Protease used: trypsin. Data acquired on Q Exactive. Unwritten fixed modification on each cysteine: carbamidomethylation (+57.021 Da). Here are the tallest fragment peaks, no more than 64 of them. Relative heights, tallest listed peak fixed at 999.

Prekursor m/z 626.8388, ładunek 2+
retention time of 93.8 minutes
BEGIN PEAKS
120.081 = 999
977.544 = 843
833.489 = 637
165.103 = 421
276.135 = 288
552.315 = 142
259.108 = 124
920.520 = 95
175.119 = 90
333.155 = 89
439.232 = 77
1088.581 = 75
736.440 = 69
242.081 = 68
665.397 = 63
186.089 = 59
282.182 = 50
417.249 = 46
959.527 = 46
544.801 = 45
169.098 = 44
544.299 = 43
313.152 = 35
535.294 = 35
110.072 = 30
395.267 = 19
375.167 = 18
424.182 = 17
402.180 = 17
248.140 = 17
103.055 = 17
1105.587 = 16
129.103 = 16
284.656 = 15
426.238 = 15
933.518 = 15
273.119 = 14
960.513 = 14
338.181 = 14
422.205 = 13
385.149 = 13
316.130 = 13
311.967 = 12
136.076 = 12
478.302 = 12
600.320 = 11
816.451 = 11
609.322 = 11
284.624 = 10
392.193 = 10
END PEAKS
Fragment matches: 175.119 = y1 +R, 338.181 = y2 +Y, 439.232 = y3 +T, 552.315 = y4 +I, 665.397 = y5 +I, 736.440 = y6 +A, 833.489 = y7 +P, 417.249 = y7^2+, 920.520 = y8 +S, 977.544 = y9 +G, 1105.587 = y10 +Q, 276.135 = b2 +FQ, 333.155 = b3 +G, 422.205 = y3-NH3, 535.294 = y4-NH3, 816.451 = y7-NH3, 959.527 = y9-H2O, 960.513 = y9-NH3, 1088.581 = y10-NH3, 544.299 = y10-H2O^2+, 259.108 = b2-NH3, 316.130 = b3-NH3, 402.180 = b4-H2O, 248.140 = a2, 169.098 = internal-PA, 186.089 = internal-QG, 273.119 = internal-QGS, 282.182 = internal-PAI, 313.152 = internal-GSPA, 395.267 = internal-PAII, 120.081 = imm(F), 136.076 = imm(Y), 544.801 = y10-H2O^2+ isotope
Likeliest peptide: FQGSPAIITYR
Confidence: 99%
Lower-ranked matches: none
Modifications: none
Intensity explained: 85%
Bond coverage: 10 of 10
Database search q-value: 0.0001
Residues the ladder does not order: none